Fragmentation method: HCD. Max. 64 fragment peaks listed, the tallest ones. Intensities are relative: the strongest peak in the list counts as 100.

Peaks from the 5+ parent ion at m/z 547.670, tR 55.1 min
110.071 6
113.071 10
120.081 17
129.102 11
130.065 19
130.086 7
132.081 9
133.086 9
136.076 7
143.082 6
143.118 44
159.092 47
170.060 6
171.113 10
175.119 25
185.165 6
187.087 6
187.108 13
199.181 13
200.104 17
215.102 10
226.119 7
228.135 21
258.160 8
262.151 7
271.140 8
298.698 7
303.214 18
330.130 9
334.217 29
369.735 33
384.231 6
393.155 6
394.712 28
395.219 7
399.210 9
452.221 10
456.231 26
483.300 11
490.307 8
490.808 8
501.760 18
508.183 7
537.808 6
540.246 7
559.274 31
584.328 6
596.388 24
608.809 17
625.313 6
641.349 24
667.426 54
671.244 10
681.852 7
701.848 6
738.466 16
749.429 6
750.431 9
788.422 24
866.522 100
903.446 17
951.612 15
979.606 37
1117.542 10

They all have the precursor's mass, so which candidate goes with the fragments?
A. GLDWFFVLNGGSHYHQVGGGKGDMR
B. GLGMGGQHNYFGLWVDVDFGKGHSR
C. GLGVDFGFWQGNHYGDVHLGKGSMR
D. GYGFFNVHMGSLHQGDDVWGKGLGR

B, namely GLGMGGQHNYFGLWVDVDFGKGHSR.

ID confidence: 0.90
Peak labels: 175.12 = y1; 262.15 = y2; 399.21 = y3; 456.23 = y4; 584.33 = y5; 641.35 = y6; 788.42 = y7; 394.71 = y7 2+; 903.45 = y8; 452.22 = y8 2+; 501.76 = y9 2+; 1117.54 = y10; 559.27 = y10 2+; 608.81 = y11 2+; 701.85 = y12 2+; 171.11 = b2; 228.14 = b3; 143.12 = a2; 187.11 = int VD-CO; 215.10 = int VD; 330.13 = int DVD; 110.07 = imm(H); 120.08 = imm(F); 136.08 = imm(Y); 159.09 = imm(W)